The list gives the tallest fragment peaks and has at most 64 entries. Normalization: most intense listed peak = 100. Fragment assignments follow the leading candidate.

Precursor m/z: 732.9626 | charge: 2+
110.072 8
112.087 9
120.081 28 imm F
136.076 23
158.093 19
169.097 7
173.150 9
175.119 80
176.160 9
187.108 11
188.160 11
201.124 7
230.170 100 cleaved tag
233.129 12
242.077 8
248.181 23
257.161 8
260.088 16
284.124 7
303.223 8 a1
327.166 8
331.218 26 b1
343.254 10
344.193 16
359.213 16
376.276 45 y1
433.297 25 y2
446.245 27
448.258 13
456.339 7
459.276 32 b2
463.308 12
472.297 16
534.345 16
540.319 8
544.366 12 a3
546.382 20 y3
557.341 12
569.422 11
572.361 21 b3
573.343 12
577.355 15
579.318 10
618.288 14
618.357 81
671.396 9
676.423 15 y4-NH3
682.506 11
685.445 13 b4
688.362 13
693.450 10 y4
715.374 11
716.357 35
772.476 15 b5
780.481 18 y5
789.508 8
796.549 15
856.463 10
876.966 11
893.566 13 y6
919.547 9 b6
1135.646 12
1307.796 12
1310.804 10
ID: (tmt)-TQILSFLGK(tmt)
Conf.: 99%
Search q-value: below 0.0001; From protein: Probable anion transporting ATPase (Synpcc7942_2085, Q31LF4); Residues: 2-10; Organism: Synechococcus elongatus

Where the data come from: The sample was taken from Synechococcus elongatus PCC 7942 = FACHB-805. Sample conditions: strain: PCC 7942. The enzyme used for digestion was trypsin. MS used: Q Exactive HF.